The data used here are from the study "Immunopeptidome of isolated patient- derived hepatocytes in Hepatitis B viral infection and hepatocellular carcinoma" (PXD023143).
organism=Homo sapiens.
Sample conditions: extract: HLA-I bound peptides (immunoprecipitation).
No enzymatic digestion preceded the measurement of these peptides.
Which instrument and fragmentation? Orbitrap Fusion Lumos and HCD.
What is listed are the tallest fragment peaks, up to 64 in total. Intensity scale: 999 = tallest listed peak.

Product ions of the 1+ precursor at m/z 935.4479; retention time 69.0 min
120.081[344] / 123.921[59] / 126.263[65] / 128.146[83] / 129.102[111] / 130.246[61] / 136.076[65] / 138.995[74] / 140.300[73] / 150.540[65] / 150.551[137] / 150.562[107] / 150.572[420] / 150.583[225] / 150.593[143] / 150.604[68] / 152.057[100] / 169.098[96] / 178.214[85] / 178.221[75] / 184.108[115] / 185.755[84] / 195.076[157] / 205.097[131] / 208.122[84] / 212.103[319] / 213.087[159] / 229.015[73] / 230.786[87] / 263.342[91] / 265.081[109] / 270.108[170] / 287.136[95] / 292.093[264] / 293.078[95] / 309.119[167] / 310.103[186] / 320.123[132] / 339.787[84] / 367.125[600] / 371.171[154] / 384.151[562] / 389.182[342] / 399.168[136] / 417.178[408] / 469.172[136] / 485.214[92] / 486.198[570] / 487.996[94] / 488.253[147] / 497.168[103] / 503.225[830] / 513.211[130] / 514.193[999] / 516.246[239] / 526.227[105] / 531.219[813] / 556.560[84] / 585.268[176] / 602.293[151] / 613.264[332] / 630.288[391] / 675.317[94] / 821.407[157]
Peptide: NPDGFVSSL
Estimated probability: 0.99
Modifications: none
Share of listed intensity explained: 52%
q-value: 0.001
Protein's organism: Homo sapiens
Neutral mass: 934.441 Da
Residues the ladder does not order: D3-G4, S7-L9
What each peak is: 514.193 (b5-NH3), 503.225 (a5), 531.219 (b5), 367.125 (b4-NH3), 384.151 (b4), 417.178 (int. PDGF), 630.288 (b6), 120.081 (immonium F), 613.264 (b6-NH3), 212.103 (b2), 516.246 (int. PDGFV), 270.108 (int. PDG), 821.407 (y8), 602.293 (a6), 320.123 (int. DGF), 513.211 (b5-H2O), 184.108 (a2)